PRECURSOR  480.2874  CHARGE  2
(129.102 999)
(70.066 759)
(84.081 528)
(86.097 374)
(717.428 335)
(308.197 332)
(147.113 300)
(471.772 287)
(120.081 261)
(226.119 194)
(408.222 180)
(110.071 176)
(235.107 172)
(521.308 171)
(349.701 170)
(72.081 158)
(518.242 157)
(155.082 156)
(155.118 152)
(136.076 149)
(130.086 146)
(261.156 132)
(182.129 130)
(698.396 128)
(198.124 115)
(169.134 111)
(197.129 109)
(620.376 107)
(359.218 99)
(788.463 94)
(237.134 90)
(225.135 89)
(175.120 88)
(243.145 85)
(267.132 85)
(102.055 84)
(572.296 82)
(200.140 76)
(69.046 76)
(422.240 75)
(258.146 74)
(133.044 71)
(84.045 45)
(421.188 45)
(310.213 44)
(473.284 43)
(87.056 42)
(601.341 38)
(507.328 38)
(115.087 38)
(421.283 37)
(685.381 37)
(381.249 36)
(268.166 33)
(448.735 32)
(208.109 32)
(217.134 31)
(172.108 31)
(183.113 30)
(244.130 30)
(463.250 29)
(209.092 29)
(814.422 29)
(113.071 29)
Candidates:
1) (+43.01)-KAPVLFNK	0.99
Molecular formula: C45H74N12O11
Backbone bonds with an ion: 7 of 7
Protein: NAD(P) transhydrogenase, mitochondrial (NNT, Q13423)
Residues: 324-331
Protein's organism: Homo sapiens
Ion assignments: [(129.102, "y1-H2O"), (70.066, "P immonium"), (84.081, "K-NH3 immonium"), (86.097, "L/I immonium"), (717.428, "y6"), (147.113, "y1"), (471.772, "precursor-NH3 2+"), (120.081, "F immonium"), (226.119, "b2-NH3"), (408.222, "y3"), (521.308, "y4"), (72.081, "V immonium"), (130.086, "y1-NH3"), (261.156, "y2"), (169.134, "int PV-CO"), (197.129, "int PV"), (620.376, "y5"), (359.218, "y6 2+"), (788.463, "y7"), (225.135, "b2-H2O"), (243.145, "b2"), (422.240, "b4-NH3"), (310.213, "int PVL"), (87.056, "N immonium"), (381.249, "int APVL"), (268.166, "b5-NH3 2+"), (172.108, "b1"), (244.130, "y2-NH3")]

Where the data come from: Species sampled: Homo sapiens. Conditions of this sample: strain: U2OS; treatment: hydroxyurea; time: 2 h; extract: His10-SUMO-2 conjugate purification (denaturing). The enzyme used for digestion was trypsin. The peptide ions were fragmented by HCD.